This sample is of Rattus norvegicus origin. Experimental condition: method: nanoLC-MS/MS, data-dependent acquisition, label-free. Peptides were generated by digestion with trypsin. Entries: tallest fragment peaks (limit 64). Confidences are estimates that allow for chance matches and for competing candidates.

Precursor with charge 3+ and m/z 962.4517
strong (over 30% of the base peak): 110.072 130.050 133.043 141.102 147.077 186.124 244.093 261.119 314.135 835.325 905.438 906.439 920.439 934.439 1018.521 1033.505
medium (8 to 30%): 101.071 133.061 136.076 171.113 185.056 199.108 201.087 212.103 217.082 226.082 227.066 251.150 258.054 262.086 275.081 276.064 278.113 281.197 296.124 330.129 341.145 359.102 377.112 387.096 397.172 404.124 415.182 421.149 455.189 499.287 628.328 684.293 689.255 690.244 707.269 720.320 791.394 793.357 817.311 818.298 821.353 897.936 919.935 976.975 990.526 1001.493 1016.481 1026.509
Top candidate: [+57.0215]-KLAEEYNIPNENTQHLVPTDTC[+57.0215]NQ (weak)
Neutral mass: 2884.333 Da
Ions assigned:
y1	147.077
y2	261.119
y3	421.149
y7	835.325
b1	186.124
b4	499.287
b5	628.328
b6	791.394
b7	905.438
b8	1018.521
b15++	919.935
y1-NH3	130.050
y2-NH3	244.093
y3-NH3	404.124
y7-H2O	817.311
y7-NH3	818.298
b2-H2O	281.197
b2-H2O++	141.102
b8-NH3	1001.493
a8	990.526
internal PT-CO	171.113
internal PT	199.108
internal AE	201.087
internal PN	212.103
internal TD	217.082
internal HL	251.150
internal TC[+57.0215]	262.086
internal C[+57.0215]N	275.081
internal YN	278.113
internal PTD-H2O	296.124
internal PTD	314.135
internal AEE	330.129
internal PNE	341.145
internal DTC[+57.0215]-H2O	359.102
internal DTC[+57.0215]	377.112
internal PTDT	415.182
internal PNEN	455.189
internal PNENTQ	684.293
internal PTDTC[+57.0215]N	689.255
imm. Q	101.071
imm. H	110.072
imm. C(cam)	133.043
imm. Y	136.076
b7 isotope	906.439
b15++ isotope	920.439